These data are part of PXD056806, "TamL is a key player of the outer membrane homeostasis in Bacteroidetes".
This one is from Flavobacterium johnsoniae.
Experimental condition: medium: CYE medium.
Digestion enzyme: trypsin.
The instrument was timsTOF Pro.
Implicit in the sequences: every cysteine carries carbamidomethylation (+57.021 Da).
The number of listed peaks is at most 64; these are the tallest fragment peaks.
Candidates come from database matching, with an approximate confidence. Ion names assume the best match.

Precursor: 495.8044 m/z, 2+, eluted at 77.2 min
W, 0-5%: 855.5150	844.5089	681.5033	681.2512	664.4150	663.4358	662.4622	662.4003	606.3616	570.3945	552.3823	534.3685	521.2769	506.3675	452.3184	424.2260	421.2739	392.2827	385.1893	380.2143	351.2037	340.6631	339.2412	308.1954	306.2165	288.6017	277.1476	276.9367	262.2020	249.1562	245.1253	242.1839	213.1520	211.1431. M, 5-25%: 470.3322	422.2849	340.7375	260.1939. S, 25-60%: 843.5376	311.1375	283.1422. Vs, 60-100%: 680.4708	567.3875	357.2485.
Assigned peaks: 260.1939 = y2+; 357.2485 = y3+; 470.3322 = y4+; 567.3875 = y5+; 680.4708 = y6+; 340.7375 = y6++; 843.5376 = y7+; 311.1375 = b2+; 424.2260 = b3+; 521.2769 = b4+; 844.5089 = b7+; 339.2412 = y3-H2O+; 663.4358 = y6-NH3+; 283.1422 = a2+; 211.1431 = internal LP; 308.1954 = internal PIP
Candidate sequences:
1) FYLPIPLK, high, 99%
Molecular formula: C52H79N9O10; Calculated monoisotopic mass: 989.5950 Da; Cleavages seen: 7 of 7; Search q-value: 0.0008; Cleavage: one end was not made by the enzyme; Residues the ladder does not order: none